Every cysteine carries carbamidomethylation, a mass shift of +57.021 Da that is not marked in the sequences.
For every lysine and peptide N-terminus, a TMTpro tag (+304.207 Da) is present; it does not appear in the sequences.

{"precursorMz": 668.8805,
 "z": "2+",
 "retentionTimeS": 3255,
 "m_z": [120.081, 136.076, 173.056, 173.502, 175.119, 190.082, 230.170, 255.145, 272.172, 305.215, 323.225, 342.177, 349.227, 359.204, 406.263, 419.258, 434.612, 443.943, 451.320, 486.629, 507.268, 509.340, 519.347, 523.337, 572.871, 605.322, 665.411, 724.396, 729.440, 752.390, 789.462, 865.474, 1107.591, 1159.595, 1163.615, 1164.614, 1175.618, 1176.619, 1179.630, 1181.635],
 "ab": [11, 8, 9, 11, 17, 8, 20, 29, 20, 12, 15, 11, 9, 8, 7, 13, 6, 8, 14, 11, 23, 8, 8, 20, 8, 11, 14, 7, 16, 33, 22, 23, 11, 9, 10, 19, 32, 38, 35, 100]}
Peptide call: NEGFLLSPR (prob. 99%)
Modified residues: only the fixed ones
Formula: C54[13C]7H98N14[15N]2O17
Calculated mass: 1335.7471 Da
Error: -0.5 ppm
Matched intensity: 31%
Backbone bonds with an ion: 8 of 8
Precursor neutral mass: 1335.746 Da
Ions assigned: 120.081 -> imm. F, 175.119 -> y1, 255.145 -> y2-NH3, 272.172 -> y2, 305.215 -> tag ion, 342.177 -> y3-NH3, 359.204 -> y3, 419.258 -> b1, 605.322 -> b3, 724.396 -> a4, 752.390 -> b4, 789.462 -> y7, 865.474 -> b5

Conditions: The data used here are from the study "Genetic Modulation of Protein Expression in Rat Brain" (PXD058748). The sample was taken from Rattus norvegicus. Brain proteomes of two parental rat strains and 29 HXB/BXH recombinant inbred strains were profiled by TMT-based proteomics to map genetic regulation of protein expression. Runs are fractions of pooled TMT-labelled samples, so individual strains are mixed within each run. Sample conditions: material: whole brain. Enzyme used for proteolysis: trypsin. Acquisition: HCD on Orbitrap Fusion.